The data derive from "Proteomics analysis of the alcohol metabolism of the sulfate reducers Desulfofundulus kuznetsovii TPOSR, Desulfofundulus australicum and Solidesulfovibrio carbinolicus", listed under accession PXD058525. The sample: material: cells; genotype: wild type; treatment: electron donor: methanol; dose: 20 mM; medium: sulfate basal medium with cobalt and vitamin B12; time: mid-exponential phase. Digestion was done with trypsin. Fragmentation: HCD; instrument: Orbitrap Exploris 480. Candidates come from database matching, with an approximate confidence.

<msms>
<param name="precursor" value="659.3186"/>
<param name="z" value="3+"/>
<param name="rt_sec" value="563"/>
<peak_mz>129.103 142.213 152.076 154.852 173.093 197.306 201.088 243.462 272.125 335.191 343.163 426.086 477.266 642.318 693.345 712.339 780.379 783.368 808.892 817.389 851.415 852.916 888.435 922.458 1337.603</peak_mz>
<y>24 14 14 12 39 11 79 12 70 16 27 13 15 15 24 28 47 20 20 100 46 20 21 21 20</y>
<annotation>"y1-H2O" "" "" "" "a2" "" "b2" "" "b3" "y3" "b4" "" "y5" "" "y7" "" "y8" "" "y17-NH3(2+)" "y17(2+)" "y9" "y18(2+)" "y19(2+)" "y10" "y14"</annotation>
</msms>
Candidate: AEAAPAKDDGQAASSEAASTK
Estimated probability: 99%
PTMs: none; Elemental formula: C79H130N24O35; Intensity explained: 81%; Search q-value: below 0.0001; From protein: Flagellar motor protein MotB (C3Y92_18485, A0A4P6HPA4); Location: 331-351; Neutral mass: 1974.934 Da; Residues the ladder does not order: A1-E2, P5-K7, D8-Q11, S15-E16, S19-K21